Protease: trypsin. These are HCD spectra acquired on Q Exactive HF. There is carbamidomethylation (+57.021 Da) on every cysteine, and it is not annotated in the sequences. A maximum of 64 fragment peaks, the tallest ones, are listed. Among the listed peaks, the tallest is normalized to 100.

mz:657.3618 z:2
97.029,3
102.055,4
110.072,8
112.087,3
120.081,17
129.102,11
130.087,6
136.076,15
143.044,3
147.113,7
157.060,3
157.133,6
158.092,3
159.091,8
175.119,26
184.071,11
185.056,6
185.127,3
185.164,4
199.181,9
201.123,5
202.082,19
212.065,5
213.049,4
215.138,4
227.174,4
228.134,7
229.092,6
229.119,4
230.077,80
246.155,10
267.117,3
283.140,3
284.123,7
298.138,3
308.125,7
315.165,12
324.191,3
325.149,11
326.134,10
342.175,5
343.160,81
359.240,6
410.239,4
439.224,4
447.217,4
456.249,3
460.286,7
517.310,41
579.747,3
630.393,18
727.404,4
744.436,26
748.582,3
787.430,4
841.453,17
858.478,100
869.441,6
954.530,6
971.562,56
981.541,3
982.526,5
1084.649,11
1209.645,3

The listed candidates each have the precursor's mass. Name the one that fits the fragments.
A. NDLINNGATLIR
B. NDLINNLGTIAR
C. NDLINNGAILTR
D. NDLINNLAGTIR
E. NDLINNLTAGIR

Choose B, NDLINNLGTIAR.

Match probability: 0.99
Ion assignments: immonium R-NH3 at 112.087, int. IA-CO at 157.133, y_1-NH3 at 158.092, y_1 at 175.119, int. IA at 185.127, int. LI-CO at 199.181, int. DL-CO at 201.123, a_2 at 202.082, b_2-H2O at 212.065, b_2-NH3 at 213.049, int. TI at 215.138, int. LI at 227.174, int. IN at 228.134, int. NN at 229.092, int. DL at 229.119, b_2 at 230.077, y_2 at 246.155, a_3 at 315.165, b_3-H2O at 325.149, b_3-NH3 at 326.134, int. INN at 342.175, b_3 at 343.160, y_3 at 359.240, b_4 at 456.249, y_4 at 460.286, y_5 at 517.310, y_6 at 630.393, y_7-NH3 at 727.404, y_7 at 744.436, y_8-NH3 at 841.453, y_8 at 858.478, y_9-NH3 at 954.530, y_9 at 971.562, y_10 at 1084.649